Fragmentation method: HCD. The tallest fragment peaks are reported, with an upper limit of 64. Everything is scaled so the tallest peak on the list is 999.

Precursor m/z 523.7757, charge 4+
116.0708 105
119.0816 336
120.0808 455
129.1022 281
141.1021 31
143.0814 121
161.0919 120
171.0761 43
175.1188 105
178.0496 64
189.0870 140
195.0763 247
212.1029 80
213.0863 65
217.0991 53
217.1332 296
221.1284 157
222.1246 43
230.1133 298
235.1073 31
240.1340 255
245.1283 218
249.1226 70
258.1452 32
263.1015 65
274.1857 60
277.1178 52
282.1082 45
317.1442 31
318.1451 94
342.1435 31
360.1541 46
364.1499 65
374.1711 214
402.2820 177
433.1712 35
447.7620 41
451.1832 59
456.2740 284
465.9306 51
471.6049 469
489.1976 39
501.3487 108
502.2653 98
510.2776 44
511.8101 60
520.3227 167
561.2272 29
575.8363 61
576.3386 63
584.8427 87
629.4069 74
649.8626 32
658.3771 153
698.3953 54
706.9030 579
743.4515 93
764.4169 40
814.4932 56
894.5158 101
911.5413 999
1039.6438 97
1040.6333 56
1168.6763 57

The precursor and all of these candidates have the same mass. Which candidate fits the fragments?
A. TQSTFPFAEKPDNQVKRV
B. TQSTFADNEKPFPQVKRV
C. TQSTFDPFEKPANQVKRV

C

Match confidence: confident, 99%
Peaks accounted for:
- y_8, 911.54
- y_12²⁺, 706.90
- y_12³⁺, 471.60
- imm F, 120.08
- b_2, 230.11
- PF-CO internal, 217.13
- y_8²⁺, 456.27
- EK-H2O internal, 240.13
- PF internal, 245.13
- PFE internal, 374.17
- y_3, 402.28
- y_9²⁺, 520.32
- TF-CO internal, 221.13
- y_11²⁺, 658.38
- ST internal, 189.09
- ST-CO internal, 161.09
- y_4, 501.35
- y_8-NH3, 894.52
- PFEK internal, 502.27
- y_9, 1039.64
- y_6, 743.45
- y_10²⁺, 584.84
- b_2-H2O, 212.10
- y_5, 629.41
- TF internal, 249.12
- FD internal, 263.10
- b_2-NH3, 213.09
- TFD internal, 364.15
- y_10-H2O²⁺ iso1, 576.34
- y_10-H2O²⁺, 575.84
- y_9-NH3²⁺, 511.81
- y_2, 274.19
- STFD internal, 451.18
- y_10, 1168.68
- y_7, 814.49
- y_12-NH3²⁺, 698.40
- FE internal, 277.12
- FDP internal, 360.15
- ST-H2O internal, 171.08
- y_8-NH3²⁺, 447.76
- y_13²⁺, 764.42
- DPFE internal, 489.20
- EK internal, 258.15
- y_11-NH3²⁺, 649.86
- b_3, 317.14
- FD-CO internal, 235.11